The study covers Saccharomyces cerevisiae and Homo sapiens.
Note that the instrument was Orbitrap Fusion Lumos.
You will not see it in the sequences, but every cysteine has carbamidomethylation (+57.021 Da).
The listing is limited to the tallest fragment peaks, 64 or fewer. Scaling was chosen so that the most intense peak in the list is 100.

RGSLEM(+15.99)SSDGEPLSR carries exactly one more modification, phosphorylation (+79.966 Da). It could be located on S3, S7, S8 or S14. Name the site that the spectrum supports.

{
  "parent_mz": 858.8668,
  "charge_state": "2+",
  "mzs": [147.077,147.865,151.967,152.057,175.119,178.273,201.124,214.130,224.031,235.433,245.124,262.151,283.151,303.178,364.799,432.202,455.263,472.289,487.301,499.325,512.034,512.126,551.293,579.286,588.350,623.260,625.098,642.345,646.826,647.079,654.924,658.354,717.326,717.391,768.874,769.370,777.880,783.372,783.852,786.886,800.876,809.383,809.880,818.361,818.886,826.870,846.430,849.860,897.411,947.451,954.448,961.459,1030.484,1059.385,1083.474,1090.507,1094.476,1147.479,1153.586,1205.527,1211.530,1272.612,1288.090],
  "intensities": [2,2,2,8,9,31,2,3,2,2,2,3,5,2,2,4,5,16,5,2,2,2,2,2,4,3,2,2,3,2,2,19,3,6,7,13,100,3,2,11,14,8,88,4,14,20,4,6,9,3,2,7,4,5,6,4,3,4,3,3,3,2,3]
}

b5 at 623.260, y9 at 947.451 and y10 at 1094.476 will fit S3 but will not fit S7. There is a fit between b5 at 623.260, y9 at 947.451 and y10 at 1094.476 and S3, and none between b5 at 623.260, y9 at 947.451 and y10 at 1094.476 and S8. The evidence from y4 at 472.289, y6 at 658.354 and b9 at 1059.385 fits S3 and not S14. The site of modification is S3; the peptide is RGS(+79.97)LEM(+15.99)SSDGEPLSR.

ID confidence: firm
Assignments: y1 (175.119); b2 (214.130); y2-17 (245.124); y2 (262.151); b3-98 (283.151); y4-17 (455.263); y4 (472.289); b5 (623.260); y6 (658.354); parent-98^2 (809.880); parent-64^2 (826.870); parent-18^2 (849.860); y9 (947.451); y10-64 (1030.484); b9 (1059.385); y10 (1094.476); b11-98 (1147.479); y12-64 (1272.612)